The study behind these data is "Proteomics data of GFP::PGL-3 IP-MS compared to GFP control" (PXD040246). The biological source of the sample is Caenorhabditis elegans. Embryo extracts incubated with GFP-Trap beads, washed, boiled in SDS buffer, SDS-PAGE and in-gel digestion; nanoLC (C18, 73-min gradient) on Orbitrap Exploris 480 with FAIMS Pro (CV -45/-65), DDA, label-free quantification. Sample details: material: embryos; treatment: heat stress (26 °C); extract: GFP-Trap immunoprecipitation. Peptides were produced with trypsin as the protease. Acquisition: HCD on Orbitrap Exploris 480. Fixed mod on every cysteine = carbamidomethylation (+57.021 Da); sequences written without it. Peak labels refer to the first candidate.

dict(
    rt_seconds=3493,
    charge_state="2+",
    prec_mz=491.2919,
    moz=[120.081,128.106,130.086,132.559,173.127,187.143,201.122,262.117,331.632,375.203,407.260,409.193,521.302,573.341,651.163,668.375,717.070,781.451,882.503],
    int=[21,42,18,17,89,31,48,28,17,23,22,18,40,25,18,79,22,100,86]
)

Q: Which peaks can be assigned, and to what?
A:
407.260: y3 +FLK
521.302: y4 +N
668.375: y5 +F
781.451: y6 +L
882.503: y7 +T
201.122: b2 +VT
130.086: y1-NH3
173.127: a2
262.117: internal-FN
120.081: imm F

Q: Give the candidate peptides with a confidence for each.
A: VTLFNFLK
Confidence: 99%
Also possible: none in contention